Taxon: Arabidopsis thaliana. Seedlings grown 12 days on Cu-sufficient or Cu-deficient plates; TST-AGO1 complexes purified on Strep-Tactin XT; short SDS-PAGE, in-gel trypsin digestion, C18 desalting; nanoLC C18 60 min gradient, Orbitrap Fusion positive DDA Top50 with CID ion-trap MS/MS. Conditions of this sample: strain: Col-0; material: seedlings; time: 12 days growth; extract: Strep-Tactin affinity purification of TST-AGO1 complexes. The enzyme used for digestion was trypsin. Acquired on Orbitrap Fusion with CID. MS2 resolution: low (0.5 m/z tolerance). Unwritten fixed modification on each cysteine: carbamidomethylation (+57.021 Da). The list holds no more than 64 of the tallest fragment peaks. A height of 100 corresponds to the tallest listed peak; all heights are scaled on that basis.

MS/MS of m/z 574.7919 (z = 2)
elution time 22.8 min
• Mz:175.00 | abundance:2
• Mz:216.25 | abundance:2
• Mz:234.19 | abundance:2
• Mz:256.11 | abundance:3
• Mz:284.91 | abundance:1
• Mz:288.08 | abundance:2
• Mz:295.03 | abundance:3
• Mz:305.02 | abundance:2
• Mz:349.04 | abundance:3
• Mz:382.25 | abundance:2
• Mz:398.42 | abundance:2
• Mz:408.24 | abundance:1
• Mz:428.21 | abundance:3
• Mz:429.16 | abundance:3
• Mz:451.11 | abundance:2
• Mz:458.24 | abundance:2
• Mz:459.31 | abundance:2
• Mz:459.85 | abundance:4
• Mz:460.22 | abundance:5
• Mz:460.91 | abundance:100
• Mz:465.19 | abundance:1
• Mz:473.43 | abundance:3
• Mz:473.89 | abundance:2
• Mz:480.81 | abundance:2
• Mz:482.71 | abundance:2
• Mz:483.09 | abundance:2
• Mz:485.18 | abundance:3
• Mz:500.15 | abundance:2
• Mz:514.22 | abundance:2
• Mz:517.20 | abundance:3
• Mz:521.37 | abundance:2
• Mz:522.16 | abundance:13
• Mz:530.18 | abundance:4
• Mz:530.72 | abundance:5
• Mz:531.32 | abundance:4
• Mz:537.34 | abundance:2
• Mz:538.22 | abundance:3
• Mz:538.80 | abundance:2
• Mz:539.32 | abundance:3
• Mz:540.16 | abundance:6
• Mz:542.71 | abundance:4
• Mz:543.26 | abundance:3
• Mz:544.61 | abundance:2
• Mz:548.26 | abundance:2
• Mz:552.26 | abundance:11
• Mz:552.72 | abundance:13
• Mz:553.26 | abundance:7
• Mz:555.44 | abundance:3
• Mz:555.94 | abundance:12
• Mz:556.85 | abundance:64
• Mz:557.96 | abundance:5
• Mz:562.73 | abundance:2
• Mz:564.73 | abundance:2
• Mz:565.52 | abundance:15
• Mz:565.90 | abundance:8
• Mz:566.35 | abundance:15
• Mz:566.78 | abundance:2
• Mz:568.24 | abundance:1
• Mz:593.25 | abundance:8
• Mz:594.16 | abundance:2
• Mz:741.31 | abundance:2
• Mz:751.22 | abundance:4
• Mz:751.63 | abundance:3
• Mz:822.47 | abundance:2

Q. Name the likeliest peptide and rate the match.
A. AIAAASAANNM(ox)K
Conf.: near certain, 99%

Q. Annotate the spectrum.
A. 256.11 b3; 485.18 b6; 522.16 y4; 538.22 b7-18; 565.52 prec-18^2; 593.25 y5; 594.16 y5 iso1; 751.22 y7

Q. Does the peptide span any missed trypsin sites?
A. Zero missed sites.

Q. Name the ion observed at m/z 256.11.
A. The m/z 256.11 peak is b3, meaning the first 3 residues (AIA), charge 1+.

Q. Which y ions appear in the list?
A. y4, y5 and y7.

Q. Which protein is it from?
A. Protein TIME FOR COFFEE (TIC, Q94KE2), residues 1498 to 1509 (shared; other genes: 4).